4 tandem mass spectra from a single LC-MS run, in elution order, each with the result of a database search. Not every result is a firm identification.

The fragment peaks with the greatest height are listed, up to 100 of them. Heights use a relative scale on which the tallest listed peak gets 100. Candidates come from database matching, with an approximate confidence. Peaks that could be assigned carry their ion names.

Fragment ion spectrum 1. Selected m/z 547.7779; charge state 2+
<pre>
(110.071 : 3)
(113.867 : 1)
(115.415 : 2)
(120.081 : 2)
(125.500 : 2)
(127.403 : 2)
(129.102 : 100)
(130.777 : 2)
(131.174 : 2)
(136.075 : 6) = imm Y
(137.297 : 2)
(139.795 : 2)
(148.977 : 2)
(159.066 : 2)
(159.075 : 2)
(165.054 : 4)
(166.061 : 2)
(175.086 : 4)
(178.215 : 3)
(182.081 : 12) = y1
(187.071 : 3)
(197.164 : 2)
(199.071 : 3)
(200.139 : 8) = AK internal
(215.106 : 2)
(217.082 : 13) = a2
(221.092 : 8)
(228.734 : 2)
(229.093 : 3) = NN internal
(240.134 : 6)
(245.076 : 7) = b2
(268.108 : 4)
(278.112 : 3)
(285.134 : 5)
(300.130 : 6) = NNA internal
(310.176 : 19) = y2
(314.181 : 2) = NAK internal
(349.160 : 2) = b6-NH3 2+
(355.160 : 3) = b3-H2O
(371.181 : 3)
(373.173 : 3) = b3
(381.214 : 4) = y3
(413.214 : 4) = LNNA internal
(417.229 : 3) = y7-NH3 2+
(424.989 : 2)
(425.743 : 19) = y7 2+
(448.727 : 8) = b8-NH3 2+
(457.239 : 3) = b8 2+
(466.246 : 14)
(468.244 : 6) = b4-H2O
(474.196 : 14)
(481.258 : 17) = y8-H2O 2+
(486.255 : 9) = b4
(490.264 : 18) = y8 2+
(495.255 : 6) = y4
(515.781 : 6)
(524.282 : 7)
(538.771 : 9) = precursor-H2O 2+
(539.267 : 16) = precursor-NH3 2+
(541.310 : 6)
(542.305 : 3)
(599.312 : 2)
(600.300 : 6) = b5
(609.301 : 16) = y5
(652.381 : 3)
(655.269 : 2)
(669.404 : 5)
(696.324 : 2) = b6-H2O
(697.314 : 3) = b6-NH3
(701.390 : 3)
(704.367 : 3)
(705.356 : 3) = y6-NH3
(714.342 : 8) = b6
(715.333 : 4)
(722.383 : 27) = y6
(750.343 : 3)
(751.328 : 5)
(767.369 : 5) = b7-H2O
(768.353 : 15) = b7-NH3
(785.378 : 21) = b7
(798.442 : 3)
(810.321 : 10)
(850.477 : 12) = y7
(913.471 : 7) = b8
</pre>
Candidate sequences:
1. DEKLNNAKY, strong
2. EDKLNNAKY, very weak
Theoretical neutral mass: 1093.5404 Da
Precursor error: +0.8 ppm
Measured neutral mass: 1093.541 Da

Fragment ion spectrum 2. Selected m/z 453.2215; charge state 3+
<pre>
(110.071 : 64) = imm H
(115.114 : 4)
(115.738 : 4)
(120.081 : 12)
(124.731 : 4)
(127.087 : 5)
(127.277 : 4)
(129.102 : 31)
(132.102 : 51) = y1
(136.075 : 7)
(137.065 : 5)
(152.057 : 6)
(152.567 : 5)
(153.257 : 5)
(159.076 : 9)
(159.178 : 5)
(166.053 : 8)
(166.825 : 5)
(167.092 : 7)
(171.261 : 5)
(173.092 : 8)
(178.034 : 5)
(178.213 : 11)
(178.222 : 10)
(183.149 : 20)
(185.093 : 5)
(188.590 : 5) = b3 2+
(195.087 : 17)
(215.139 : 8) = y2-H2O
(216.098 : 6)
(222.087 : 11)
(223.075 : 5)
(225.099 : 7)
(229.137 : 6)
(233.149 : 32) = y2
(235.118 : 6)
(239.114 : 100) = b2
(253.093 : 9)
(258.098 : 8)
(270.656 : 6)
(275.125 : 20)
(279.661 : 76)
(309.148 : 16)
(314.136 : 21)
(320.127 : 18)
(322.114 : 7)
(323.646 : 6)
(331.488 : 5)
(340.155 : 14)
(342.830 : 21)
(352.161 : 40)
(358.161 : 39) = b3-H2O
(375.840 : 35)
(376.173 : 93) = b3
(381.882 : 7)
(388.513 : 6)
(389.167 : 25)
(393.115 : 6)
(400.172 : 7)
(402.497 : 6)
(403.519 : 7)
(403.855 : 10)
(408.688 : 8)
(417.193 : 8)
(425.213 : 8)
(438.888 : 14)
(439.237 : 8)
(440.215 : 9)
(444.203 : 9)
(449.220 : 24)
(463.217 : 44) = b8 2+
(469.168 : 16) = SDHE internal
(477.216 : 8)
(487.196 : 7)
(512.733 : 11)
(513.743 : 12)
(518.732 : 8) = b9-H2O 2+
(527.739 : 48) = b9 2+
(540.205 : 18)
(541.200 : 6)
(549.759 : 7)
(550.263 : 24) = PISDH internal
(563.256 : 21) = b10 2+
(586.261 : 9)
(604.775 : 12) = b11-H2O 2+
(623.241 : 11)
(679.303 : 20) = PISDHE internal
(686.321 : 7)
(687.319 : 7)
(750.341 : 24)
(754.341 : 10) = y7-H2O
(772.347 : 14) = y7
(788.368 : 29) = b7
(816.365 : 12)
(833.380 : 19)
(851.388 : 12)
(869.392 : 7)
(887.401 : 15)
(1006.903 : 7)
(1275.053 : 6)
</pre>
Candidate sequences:
1. THHPISDHEATL, weak
2. THHPLSDHEATL, weak
Measured neutral mass: 1356.643 Da

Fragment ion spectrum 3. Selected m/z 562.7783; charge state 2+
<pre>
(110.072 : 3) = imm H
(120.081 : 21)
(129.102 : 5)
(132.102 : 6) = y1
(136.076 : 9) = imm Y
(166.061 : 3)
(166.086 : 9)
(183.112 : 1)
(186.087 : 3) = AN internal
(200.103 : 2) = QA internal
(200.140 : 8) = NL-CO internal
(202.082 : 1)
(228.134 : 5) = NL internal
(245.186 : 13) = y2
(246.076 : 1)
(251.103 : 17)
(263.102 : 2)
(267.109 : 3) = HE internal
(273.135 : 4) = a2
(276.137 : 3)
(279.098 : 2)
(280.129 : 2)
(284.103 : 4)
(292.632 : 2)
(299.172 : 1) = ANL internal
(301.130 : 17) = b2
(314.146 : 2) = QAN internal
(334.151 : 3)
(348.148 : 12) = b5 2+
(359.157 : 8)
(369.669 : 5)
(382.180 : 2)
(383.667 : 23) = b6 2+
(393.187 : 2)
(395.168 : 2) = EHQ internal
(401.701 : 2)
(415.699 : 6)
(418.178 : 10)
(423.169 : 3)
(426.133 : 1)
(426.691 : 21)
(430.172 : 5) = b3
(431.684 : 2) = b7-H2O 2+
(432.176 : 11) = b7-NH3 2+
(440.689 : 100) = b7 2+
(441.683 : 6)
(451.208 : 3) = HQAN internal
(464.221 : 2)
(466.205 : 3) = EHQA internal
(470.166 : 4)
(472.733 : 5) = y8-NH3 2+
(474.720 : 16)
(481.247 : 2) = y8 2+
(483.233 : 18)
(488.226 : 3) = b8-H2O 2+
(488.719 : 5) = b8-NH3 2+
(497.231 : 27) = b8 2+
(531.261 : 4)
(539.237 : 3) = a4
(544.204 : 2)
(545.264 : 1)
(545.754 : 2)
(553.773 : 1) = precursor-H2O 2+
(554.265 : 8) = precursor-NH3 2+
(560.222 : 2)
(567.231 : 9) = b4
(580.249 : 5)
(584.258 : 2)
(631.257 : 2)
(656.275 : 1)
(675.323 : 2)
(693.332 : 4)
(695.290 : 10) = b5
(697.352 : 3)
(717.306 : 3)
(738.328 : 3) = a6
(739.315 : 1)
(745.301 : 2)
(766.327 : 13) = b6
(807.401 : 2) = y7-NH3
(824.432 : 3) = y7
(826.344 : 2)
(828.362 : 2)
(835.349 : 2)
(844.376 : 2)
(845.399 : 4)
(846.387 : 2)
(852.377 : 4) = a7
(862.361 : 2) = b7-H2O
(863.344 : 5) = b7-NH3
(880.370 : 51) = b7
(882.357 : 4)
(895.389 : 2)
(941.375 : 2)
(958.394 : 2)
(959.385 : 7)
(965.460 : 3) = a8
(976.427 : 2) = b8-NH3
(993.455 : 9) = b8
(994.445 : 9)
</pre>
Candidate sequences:
1. YHEHQANLL, very strong
Theoretical neutral mass: 1123.5411 Da
Precursor error: +0.9 ppm
Measured neutral mass: 1123.542 Da

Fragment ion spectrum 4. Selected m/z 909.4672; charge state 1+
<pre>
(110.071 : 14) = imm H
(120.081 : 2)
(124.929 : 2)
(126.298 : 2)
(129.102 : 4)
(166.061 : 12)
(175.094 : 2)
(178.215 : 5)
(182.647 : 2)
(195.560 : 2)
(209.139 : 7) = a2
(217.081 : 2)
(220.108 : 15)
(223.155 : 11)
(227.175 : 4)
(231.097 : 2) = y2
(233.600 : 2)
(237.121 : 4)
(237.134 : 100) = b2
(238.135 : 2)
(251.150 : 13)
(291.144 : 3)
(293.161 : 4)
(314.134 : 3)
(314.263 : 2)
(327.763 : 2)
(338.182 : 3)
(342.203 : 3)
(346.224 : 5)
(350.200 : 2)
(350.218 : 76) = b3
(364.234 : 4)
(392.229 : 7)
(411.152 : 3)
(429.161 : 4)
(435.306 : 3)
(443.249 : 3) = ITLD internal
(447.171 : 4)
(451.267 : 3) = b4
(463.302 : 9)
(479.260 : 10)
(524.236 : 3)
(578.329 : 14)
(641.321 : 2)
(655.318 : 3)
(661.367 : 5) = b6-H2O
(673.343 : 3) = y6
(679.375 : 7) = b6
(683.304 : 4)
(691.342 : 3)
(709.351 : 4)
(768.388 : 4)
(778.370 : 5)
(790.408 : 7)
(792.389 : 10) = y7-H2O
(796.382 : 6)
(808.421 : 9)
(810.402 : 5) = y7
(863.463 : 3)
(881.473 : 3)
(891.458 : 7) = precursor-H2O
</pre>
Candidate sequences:
1. VHITLDPD, strong
Theoretical neutral mass: 908.4603 Da
Precursor error: -0.5 ppm
Measured neutral mass: 908.460 Da
Another precursor seems to contribute: LHLVESDP (1+, m/z 909.47): b2 251.150, b3 364.234, y4 447.171, b4 463.302, y7 796.382

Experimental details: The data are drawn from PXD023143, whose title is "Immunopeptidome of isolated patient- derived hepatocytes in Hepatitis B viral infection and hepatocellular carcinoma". The origin of the sample is Homo sapiens. Recorded for this sample: extract: HLA-I bound peptides (immunoprecipitation). Proteolytic digestion was not part of the sample preparation. MS instrument: Orbitrap Fusion Lumos | fragmentation: HCD.